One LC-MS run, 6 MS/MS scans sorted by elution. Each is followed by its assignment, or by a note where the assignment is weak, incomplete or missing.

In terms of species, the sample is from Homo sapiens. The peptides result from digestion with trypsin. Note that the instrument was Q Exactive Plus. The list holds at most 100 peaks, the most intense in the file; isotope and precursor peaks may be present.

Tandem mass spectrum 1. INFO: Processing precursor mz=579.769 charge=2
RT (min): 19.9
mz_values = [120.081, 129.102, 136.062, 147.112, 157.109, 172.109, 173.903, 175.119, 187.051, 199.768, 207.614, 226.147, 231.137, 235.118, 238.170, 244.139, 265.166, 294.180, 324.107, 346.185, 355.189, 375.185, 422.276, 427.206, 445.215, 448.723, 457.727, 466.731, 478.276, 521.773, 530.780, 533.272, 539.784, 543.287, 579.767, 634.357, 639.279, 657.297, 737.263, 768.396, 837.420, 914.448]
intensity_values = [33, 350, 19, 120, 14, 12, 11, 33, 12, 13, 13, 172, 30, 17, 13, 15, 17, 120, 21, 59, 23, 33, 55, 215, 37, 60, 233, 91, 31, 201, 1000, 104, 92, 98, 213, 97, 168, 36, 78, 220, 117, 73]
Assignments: 120.081 -> imm F, 129.102 -> y1-18, 147.112 -> y1, 244.139 -> b2, 294.180 -> y2, 422.276 -> y3, 427.206 -> b4-98, 457.727 -> b8-98(2+), 530.780 -> precursor-98(2+), 579.767 -> precursor(2+), 634.357 -> y5, 639.279 -> b6-98, 737.263 -> b6, 914.448 -> b8-98
Peptide call: RSNS[+79.9663]PDKFK - 0.85 or RS[+79.9663]NSPDKFK - 0.10
The doubt is over which residue is modified.
Elemental formula: C46H76N15O18P
Species: Homo sapiens

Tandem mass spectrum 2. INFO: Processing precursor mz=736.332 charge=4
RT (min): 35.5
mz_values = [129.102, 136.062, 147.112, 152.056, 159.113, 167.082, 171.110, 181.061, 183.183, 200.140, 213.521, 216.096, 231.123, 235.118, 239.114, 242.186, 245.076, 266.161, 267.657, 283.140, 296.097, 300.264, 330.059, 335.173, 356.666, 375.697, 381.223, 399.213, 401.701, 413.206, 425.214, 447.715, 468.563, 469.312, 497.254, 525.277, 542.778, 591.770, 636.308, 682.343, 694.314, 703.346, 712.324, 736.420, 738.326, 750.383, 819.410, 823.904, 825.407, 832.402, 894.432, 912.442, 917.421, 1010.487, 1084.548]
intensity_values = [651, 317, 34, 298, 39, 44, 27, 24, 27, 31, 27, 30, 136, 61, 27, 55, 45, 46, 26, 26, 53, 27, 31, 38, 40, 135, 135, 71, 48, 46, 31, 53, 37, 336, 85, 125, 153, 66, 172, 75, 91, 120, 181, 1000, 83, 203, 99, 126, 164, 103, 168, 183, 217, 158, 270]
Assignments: 129.102 -> y1-18, 147.112 -> y1, 171.110 -> int VA, 235.118 -> int PH, 239.114 -> int HT, 245.076 -> int ED, 266.161 -> b2, 283.140 -> int PQG, 356.666 -> b6(2+), 375.697 -> y7(2+), 381.223 -> y3, 413.206 -> b7(2+), 425.214 -> int SSLH, 447.715 -> b8-18(2+), 497.254 -> b9-18(2+), 525.277 -> y5, 542.778 -> y11-98(2+), 591.770 -> y11(2+), 636.308 -> y6-17, 694.314 -> b6-18, 712.324 -> b6, 738.326 -> y14-98(2+), 750.383 -> y7, 819.410 -> y8-98, 825.407 -> b7, 894.432 -> b8-18, 912.442 -> b8, 917.421 -> y18-98(2+), 1084.548 -> y11-98
Peptide call: KHTEDTISVASSLHSS[+79.9663]PPAS[+79.9663]PQGSPHK - 0.75 or KHTEDTISVASSLHS[+79.9663]SPPAS[+79.9663]PQGSPHK - 0.10 or none of these - 0.15
The doubt is over which residue is modified.
Species: Homo sapiens

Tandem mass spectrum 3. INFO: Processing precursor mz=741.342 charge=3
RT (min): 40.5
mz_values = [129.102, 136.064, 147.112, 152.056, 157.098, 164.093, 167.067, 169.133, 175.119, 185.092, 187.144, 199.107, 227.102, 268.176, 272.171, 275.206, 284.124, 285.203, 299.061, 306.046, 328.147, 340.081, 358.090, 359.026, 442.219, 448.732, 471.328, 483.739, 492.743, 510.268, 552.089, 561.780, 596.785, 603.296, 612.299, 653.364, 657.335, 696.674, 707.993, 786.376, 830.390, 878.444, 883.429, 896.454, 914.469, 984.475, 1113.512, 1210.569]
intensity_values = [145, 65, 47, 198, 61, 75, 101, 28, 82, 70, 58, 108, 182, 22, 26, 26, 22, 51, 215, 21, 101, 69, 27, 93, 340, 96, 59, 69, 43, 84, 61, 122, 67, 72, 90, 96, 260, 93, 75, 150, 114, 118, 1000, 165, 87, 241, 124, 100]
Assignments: 175.119 -> y1, 199.107 -> int PT, 227.102 -> int PE, 268.176 -> b2-17, 285.203 -> b2, 328.147 -> int PET, 442.219 -> y7(2+), 483.739 -> y8-18(2+), 492.743 -> y8(2+), 510.268 -> y4, 596.785 -> y10-18(2+), 657.335 -> y5, 786.376 -> y6, 883.429 -> y7, 914.469 -> b9-98, 984.475 -> y8, 1113.512 -> y9, 1210.569 -> y10
Peptide call: KRPTSTSSS[+79.9663]PETPEFSTFR - 0.40 or KRPTS[+79.9663]TSSSPETPEFSTFR - 0.15 or KRPTSTS[+79.9663]SSPETPEFSTFR - 0.15 or KRPTSTSS[+79.9663]SPETPEFSTFR - 0.10 or none of these - 0.20
The doubt is over which residue is modified.

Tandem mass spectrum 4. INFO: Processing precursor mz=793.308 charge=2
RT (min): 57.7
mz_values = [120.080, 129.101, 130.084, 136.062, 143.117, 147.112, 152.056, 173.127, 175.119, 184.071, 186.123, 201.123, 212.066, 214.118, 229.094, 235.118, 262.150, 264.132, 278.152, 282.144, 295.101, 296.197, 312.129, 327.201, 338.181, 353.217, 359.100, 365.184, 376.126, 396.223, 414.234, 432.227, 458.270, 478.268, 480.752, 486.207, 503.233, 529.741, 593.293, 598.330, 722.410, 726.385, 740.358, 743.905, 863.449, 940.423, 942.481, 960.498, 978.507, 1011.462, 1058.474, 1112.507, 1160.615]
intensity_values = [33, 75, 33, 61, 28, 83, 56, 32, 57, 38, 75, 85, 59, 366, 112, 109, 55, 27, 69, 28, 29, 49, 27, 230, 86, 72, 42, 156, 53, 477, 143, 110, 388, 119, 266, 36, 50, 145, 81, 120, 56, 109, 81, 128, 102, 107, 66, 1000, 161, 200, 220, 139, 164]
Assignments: 120.080 -> imm F, 129.101 -> y1-18, 130.084 -> y1-17, 147.112 -> y1, 212.066 -> b2-17, 229.094 -> b2, 278.152 -> y2, 312.129 -> b3-64, 359.100 -> b3-17, 365.184 -> y3, 376.126 -> b3, 478.268 -> y4, 593.293 -> y5, 740.358 -> y6, 940.423 -> y8-98, 1011.462 -> y9-98, 1112.507 -> y10-98
Peptide call: NNM[+15.9949]TAS[+79.9663]MFDLSMK - 0.98
Elemental formula: C61H101N16O25PS3

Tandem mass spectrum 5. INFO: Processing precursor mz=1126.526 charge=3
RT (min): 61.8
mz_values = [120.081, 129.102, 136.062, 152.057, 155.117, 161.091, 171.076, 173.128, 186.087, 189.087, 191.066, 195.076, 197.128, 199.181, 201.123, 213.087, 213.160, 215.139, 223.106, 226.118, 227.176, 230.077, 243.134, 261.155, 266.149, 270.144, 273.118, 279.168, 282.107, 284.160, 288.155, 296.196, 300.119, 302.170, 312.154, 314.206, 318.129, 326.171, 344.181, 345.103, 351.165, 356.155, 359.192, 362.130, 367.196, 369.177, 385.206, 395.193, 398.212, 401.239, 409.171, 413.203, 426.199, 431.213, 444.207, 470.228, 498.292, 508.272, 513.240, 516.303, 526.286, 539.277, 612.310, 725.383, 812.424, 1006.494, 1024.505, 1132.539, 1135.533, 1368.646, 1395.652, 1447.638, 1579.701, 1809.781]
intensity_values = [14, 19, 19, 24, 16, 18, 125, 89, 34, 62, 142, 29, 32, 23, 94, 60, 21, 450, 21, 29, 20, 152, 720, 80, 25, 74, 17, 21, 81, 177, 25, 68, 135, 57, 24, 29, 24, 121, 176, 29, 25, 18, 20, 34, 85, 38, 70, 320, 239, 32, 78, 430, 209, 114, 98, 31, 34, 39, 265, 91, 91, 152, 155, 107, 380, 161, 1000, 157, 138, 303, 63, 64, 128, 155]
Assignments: 129.102 -> y1-18, 161.091 -> int TS-28, 171.076 -> int TS-18, 173.128 -> int SI-28, 186.087 -> int GQ, 189.087 -> int TS, 199.181 -> int II-28, 201.123 -> int SI, 213.087 -> int PD, 213.160 -> int VI, 215.139 -> a2, 226.118 -> int QP, 227.176 -> int II, 243.134 -> b2, 261.155 -> y2, 270.144 -> int STV-18, 273.118 -> int GQS, 282.107 -> int PDS-18, 284.160 -> int TSI-18, 288.155 -> int STV, 296.196 -> int TVI-18, 300.119 -> int PDS, 302.170 -> int TSI, 314.206 -> int TVI, 318.129 -> int ETS, 326.171 -> b3-18, 344.181 -> b3, 359.192 -> int TSIG, 398.212 -> y3, 401.239 -> int STVI, 413.203 -> b4-18, 431.213 -> b4, 513.240 -> y4, 526.286 -> b5-18, 612.310 -> y5, 812.424 -> y7, 1006.494 -> y9-18, 1024.505 -> y9, 1132.539 -> y20-98(2+), 1135.533 -> y10-17, 1368.646 -> y25-98(2+), 1395.652 -> y12, 1579.701 -> y14-98, 1809.781 -> y16-98
Peptide call: IETSIGQSTVIIDLTEDS[+79.9663]NEQPDSLVDHNK - 0.90 or IETSIGQSTVIIDLT[+79.9663]EDSNEQPDSLVDHNK - 0.05
The doubt is over which residue is modified.
Elemental formula: C138H226N37O59P
Species: Homo sapiens

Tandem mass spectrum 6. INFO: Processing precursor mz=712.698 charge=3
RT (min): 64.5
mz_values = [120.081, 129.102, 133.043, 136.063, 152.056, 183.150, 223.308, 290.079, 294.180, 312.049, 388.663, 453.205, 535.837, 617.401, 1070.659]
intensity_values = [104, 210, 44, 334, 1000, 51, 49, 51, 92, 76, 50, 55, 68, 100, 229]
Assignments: 120.081 -> imm F, 129.102 -> y1-18, 294.180 -> y2, 535.837 -> y9(2+), 617.401 -> y5, 1070.659 -> y9
Peptide call: S[+79.9663]M[+15.9949]SVDLSHIPLKDPLLFK - 0.20 or SM[+15.9949]SVDLS[+79.9663]HIPLKDPLLFK - 0.20 or SM[+15.9949]S[+79.9663]VDLSHIPLKDPLLFK - 0.20 or none of these - 0.40
The doubt is over which residue is modified.